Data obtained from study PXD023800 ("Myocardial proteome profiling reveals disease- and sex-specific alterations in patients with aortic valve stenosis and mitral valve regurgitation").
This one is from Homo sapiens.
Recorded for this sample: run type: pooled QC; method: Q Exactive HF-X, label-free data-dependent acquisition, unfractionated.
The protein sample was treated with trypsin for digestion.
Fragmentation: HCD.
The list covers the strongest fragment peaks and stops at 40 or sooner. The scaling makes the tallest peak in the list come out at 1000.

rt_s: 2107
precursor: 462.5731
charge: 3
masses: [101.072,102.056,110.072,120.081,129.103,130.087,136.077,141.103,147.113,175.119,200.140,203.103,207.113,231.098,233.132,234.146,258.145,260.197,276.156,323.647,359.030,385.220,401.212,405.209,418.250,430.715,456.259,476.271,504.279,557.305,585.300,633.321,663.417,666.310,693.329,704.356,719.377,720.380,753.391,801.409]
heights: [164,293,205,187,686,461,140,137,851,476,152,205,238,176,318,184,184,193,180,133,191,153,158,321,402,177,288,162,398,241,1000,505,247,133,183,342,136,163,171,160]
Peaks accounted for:
585.300 → b5
633.321 → y5
175.119 → y1
504.279 → y4
704.356 → y6
405.209 → y3
102.056 → imm. E
456.259 → b4
557.305 → a5
753.391 → b7
801.409 → y7
401.212 → y7++
385.220 → b3
Candidate sequences:
1. RVEAEPAEVTER | 99%
Monoisotopic mass: 1384.6947 Da; Precursor mass error: +2.0 ppm; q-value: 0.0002; Protein's organism: Homo sapiens; Residues the ladder does not order: R1-E3, T10-E11